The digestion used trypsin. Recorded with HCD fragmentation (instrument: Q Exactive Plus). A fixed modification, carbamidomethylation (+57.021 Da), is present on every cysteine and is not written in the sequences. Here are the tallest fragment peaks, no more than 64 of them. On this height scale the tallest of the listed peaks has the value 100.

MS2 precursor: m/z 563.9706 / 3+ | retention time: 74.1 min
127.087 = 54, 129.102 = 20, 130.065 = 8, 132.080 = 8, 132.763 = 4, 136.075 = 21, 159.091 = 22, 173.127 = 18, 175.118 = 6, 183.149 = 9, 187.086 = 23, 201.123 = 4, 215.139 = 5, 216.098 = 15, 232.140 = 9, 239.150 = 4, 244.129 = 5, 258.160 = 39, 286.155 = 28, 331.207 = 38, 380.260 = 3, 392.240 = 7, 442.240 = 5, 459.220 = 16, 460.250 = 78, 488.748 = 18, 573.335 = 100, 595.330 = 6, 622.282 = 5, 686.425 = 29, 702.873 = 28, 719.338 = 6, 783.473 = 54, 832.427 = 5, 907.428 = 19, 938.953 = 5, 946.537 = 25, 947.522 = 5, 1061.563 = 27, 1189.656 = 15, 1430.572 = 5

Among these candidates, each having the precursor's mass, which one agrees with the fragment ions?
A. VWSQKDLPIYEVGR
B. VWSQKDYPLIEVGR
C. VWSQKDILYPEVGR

Option B, VWSQKDYPLIEVGR. How many b and y ions match? 10 for A, 15 for B and 10 for C.

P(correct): 0.99
Peak identities: 136.075 [Imm-Y]; 159.091 [Imm-W]; 175.118 [y1]; 216.098 [int. SQ]; 232.140 [y2]; 244.129 [int. KD]; 258.160 [a2]; 286.155 [b2]; 331.207 [y3]; 392.240 [y7^2]; 442.240 [y4-H2O]; 459.220 [int. SQKD]; 460.250 [y4]; 573.335 [y5]; 595.330 [y10^2]; 686.425 [y6]; 702.873 [y12^2]; 783.473 [y7]; 907.428 [b7]; 946.537 [y8]; 1061.563 [y9]; 1189.656 [y10]